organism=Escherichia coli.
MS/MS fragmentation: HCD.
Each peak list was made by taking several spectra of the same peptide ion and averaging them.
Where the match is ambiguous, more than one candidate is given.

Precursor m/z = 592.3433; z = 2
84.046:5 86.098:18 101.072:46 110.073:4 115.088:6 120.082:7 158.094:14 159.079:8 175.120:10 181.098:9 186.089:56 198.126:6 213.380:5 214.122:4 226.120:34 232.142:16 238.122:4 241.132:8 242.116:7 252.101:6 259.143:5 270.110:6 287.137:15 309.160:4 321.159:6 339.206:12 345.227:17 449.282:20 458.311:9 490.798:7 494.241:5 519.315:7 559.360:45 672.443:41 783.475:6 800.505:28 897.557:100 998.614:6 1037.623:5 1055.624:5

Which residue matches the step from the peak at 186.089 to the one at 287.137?
gap=101.048; residue=threonine (T); residue mass=101.048

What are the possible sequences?
(+57.02)-AGTPQITILGR
Confidence: secure, 99%
Other candidates: none

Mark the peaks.
84.05 is Imm-Q-NH3, 86.10 is Imm-L/I, 101.07 is a1, 158.09 is a2, 159.08 is internal GT, 175.12 is y1, 186.09 is b2, 198.13 is internal PQ-CO, 226.12 is internal PQ, 232.14 is y2, 259.14 is a3, 287.14 is b3, 339.21 is internal PQI, 345.23 is y3, 449.28 is y8++, 458.31 is y4, 490.80 is y9-H2O++, 494.24 is b5-H2O, 519.32 is y10-H2O++, 559.36 is y5, 672.44 is y6, 783.48 is y7-NH3, 800.51 is y7, 897.56 is y8, 998.61 is y9, 1037.62 is y10-H2O, 1055.62 is y10

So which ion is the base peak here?
The peak at m/z 897.557 is y8: the last 8 residues (PQITILGR), charge 1+.

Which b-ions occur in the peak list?
b2 and b3.

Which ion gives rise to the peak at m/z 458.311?
mz=458.311; ion=y4; description=the last 4 residues (ILGR), charge 1+